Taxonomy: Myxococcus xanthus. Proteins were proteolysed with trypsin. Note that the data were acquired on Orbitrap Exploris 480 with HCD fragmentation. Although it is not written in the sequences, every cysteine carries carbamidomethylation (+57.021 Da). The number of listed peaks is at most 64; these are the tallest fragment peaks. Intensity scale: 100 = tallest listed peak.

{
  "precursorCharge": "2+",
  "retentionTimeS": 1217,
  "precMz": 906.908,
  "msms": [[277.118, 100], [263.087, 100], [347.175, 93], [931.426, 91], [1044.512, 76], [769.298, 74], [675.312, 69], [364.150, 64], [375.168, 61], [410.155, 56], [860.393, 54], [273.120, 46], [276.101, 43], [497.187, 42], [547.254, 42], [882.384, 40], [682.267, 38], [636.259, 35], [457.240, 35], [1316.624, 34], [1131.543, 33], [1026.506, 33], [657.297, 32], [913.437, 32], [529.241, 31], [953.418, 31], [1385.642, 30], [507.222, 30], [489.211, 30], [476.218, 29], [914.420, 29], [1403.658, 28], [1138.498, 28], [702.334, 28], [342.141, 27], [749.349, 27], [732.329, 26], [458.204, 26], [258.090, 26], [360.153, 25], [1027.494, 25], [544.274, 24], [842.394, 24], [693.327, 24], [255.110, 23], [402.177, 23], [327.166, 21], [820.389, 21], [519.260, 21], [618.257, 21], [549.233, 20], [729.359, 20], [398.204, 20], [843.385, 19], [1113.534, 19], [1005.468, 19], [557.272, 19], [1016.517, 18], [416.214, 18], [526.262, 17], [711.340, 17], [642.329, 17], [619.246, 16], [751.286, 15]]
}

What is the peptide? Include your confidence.
MSGVTAQGQALSGQSFED
Estimated confidence: high

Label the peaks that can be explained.
| m/z | ion |
|---|---|
| 255.110 | int. SGQ-H2O |
| 258.090 | b3-H2O |
| 263.087 | y2 |
| 273.120 | int. SGQ |
| 276.101 | b3 |
| 277.118 | int. FE |
| 347.175 | a4 |
| 360.153 | int. SGQS |
| 364.150 | int. SFE |
| 375.168 | b4 |
| 410.155 | y3 |
| 458.204 | b5-H2O |
| 476.218 | b5 |
| 497.187 | y4 |
| 519.260 | a6 |
| 529.241 | b6-H2O |
| 547.254 | b6 |
| 657.297 | b7-H2O |
| 675.312 | b7 |
| 682.267 | y6 |
| 732.329 | b8 |
| 751.286 | y7-H2O |
| 769.298 | y7 |
| 860.393 | b9 |
| 882.384 | y8 |
| 931.426 | b10 |
| 953.418 | y9 |
| 1016.517 | a11 |
| 1026.506 | b11-H2O |
| 1027.494 | b11-NH3 |
| 1044.512 | b11 |
| 1113.534 | b12-H2O |
| 1131.543 | b12 |
| 1138.498 | y11 |
| 1316.624 | b14 |
| 1385.642 | b15-H2O |
| 1403.658 | b15 |

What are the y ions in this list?
y2, y3, y4, y6, y7, y8, y9 and y11.